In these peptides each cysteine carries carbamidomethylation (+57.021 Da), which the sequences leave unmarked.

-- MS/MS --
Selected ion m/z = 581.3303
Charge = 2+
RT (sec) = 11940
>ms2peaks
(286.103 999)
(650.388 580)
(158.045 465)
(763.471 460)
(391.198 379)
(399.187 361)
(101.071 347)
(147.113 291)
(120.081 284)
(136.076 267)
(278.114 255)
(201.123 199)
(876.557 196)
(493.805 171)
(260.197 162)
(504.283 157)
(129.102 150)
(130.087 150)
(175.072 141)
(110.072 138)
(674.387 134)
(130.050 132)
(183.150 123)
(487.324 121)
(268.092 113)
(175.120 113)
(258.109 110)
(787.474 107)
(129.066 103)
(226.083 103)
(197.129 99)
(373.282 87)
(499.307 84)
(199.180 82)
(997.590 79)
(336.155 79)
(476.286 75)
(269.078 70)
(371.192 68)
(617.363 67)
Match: (ac)-DQLIYNLLK 0.99
Modifications: acetylation on the N-terminus | Molecular formula: C54H88N12O16 | Calculated mass: 1160.6441 Da | Precursor error: +1.7 ppm | Protein: L-lactate dehydrogenase A chain (LDHA, P00338) | Location: 6-14 | Organism: Homo sapiens | Precursor neutral mass: 1160.646 Da | Order not fixed by the main ion series: none
Fragment assignments: {"y1+ +K": 147.113, "y2+ +L": 260.197, "y3+ +L": 373.282, "y4+ +N": 487.324, "y5+ +Y": 650.388, "y6+ +I": 763.471, "y7+ +L": 876.557, "b1+ +(ac)-D": 158.045, "b2+ +Q": 286.103, "b3+ +L": 399.187, "y1-H2O+": 129.102, "y1-NH3+": 130.087, "b2-H2O+": 268.092, "b2-NH3+": 269.078, "a1+": 130.050, "a2+": 258.109, "a3+": 371.192, "internal YN": 278.114, "internal IYN": 391.198, "internal LIYN": 504.283, "immonium Q": 101.071, "immonium Y": 136.076}

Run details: Organism of origin: Homo sapiens. Sample conditions: material: prostate tissue, formalin-fixed paraffin-embedded; method: Super-SILAC spike-in standard, SAX fractionation, Q Exactive; extract: whole cell protein extract, FASP digest. Protein cleavage by trypsin. Fragmentation used: HCD.